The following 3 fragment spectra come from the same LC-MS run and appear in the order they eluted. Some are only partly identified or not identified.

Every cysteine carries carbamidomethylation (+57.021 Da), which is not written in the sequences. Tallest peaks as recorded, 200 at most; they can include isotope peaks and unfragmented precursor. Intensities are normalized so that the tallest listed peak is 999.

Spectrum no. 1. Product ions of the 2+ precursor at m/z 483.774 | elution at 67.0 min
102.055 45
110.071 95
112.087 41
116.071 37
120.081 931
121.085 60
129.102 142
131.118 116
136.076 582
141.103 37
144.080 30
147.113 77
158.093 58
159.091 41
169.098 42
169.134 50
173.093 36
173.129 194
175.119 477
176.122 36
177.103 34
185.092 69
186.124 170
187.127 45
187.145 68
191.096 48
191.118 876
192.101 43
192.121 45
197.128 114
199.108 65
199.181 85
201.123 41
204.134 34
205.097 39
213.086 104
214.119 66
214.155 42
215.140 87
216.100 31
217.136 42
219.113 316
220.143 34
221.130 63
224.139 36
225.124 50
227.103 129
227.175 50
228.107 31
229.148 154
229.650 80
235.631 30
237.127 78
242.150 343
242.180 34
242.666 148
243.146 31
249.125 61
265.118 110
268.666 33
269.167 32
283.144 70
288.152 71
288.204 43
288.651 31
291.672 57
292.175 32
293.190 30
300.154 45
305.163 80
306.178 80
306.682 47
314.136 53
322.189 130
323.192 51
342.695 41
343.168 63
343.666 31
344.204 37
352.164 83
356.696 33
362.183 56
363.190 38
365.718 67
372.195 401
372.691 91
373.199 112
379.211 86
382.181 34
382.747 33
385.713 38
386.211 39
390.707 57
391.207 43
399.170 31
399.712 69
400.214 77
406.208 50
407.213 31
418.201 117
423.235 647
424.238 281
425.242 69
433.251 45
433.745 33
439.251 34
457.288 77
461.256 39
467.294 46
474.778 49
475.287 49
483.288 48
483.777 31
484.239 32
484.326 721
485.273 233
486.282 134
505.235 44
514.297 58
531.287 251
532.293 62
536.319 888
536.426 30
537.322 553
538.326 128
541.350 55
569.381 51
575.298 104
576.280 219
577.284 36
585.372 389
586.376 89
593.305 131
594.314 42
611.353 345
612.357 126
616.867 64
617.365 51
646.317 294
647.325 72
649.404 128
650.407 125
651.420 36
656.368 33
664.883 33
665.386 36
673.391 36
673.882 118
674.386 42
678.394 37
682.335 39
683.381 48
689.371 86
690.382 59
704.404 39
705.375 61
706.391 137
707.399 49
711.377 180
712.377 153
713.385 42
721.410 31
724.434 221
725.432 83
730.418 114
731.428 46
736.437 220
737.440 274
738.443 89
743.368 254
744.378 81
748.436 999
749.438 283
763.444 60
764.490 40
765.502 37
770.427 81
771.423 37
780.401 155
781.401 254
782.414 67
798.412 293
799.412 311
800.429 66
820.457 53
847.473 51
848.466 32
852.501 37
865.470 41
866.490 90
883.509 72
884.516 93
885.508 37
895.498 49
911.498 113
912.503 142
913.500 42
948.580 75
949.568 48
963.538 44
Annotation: 175.119 [y1] | 288.204 [y2] | 242.666 [y4^2] | 585.372 [y5] | 293.190 [y5^2] | 748.436 [y6] | 895.498 [y7] | 219.113 [b2] | 158.093 [y1-NH3] | 467.294 [y4-NH3] | 730.418 [y6-H2O] | 365.718 [y6-H2O^2] | 439.251 [y7-H2O^2] | 191.118 [a2] | 483.777 [precursor^2] | 112.087 [imm. R-NH3] | 120.081 [imm. F] | 136.076 [imm. Y] | 121.085 [imm. F iso1] | 176.122 [y1 iso1] | 192.121 [a2 iso1] | 586.376 [y5 iso1] | 731.428 [y6-H2O iso1] | 749.438 [y6 iso1]
Proposed sequence: AFYTPVLR
How sure: very likely, 85%
Competing matches: none found
Mods: none
Another precursor seems to contribute: TNRIPESIITFR/3 at m/z 482.94, with 216.100 [b2] | 322.189 [y2] | 423.235 [y3] | 536.319 [y4] | 649.404 [y5] | 711.377 [b6] | 736.437 [y6] | 798.412 [b7] | 911.498 [b8]

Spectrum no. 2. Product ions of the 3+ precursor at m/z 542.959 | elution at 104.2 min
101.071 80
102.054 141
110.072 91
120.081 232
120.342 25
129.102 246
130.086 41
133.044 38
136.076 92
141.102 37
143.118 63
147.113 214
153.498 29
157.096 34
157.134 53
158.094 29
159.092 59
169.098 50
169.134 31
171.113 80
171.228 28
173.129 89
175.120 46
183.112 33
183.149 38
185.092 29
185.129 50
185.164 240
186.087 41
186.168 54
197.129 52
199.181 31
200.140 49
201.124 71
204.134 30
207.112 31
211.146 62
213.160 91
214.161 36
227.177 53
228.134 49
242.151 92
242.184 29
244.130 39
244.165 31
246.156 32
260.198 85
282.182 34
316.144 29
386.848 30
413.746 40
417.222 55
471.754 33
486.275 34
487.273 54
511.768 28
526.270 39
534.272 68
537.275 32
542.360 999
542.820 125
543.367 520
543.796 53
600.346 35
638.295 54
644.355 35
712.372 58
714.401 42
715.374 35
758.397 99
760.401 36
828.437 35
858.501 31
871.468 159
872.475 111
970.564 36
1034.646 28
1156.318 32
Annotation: -
Proposed sequence: none found

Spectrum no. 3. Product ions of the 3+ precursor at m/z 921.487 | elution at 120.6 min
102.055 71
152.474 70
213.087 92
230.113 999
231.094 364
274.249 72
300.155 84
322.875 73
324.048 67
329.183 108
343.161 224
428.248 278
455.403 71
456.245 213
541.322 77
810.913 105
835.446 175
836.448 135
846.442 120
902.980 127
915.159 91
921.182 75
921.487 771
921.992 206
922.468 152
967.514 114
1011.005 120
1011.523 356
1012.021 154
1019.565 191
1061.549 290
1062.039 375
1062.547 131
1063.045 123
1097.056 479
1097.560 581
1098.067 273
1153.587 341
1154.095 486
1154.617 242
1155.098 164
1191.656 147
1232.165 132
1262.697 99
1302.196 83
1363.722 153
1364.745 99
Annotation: -
Proposed sequence: no reliable match
A peptide near this m/z would explain some peaks: IGEGVIATSELADAATATAAIAADKFQR/3 at m/z 921.15, with 300.155 [b3] | 456.245 [b5] | 835.446 [y7] | 1019.565 [y9] | 1191.656 [y11]

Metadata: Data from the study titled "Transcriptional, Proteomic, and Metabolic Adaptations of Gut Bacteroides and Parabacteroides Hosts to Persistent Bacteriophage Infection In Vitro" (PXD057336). The digestion used trypsin. How were the spectra acquired? On Orbitrap Exploris 480, using HCD.